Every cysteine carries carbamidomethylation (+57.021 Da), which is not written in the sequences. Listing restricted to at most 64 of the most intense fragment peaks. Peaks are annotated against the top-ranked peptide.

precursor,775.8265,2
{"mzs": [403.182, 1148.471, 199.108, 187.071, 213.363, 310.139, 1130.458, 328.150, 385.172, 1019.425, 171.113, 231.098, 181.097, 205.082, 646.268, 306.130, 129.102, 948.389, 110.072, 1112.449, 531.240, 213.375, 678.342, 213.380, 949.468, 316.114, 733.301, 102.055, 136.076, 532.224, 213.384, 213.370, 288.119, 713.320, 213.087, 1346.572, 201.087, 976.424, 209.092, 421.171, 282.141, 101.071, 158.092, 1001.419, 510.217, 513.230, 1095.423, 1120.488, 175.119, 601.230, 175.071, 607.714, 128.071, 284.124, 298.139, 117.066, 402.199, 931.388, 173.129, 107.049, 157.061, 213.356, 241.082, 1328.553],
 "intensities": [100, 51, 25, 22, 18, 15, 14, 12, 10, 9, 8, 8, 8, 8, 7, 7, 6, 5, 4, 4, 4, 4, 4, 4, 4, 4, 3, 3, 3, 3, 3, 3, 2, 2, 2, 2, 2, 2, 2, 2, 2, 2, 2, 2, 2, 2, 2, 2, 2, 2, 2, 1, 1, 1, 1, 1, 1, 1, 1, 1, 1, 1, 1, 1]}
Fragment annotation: immonium Q (101.07) | immonium E (102.06) | internal SS-H2O (157.06) | internal PT-CO (171.11) | internal SS (175.07) | internal PT-H2O (181.10) | y(2)-H2O (187.07) | internal PT (199.11) | internal AE (201.09) | y(2) (205.08) | internal TE-H2O (213.09) | internal TE (231.10) | b(3)-NH3 (284.12) | y(3)-H2O (288.12) | internal AEP (298.14) | y(3) (306.13) | internal EPT-H2O (310.14) | internal EPT (328.15) | b(4)-NH3 (385.17) | b(4) (402.20) | y(4) (403.18) | b(10) 2+ (510.22) | b(5)-H2O (513.23) | b(5) (531.24) | y(5) (532.22) | b(6) (646.27) | b(7) (733.30) | b(9) (948.39) | b(10)-H2O (1001.42) | b(10) (1019.43) | b(11)-H2O (1130.46) | b(11) (1148.47) | b(13)-H2O (1328.55) | b(13) (1346.57)
Candidates:
* GDKTEDSSQAEPTEG [confident, 99%]
Molecular formula: C60H95N17O31
Calculated monoisotopic mass: 1549.6380 Da
Explained intensity: 80%
Cleavages seen: 9 of 14
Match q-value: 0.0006
Measured neutral mass: 1549.638 Da
Order taken from the database: G1-T4, S8-Q9, E14-G15

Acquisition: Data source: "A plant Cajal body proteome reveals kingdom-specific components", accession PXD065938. The biological material was derived from Nicotiana benthamiana. The sample: material: leaf; extract: streptavidin-enriched biotinylated proteins; treatment: biotin labelling; method: Q Exactive HF, top7; pooled peak list. The protease here was trypsin. Where isotope peaks gave a fragment's charge, it was converted to its singly charged m/z.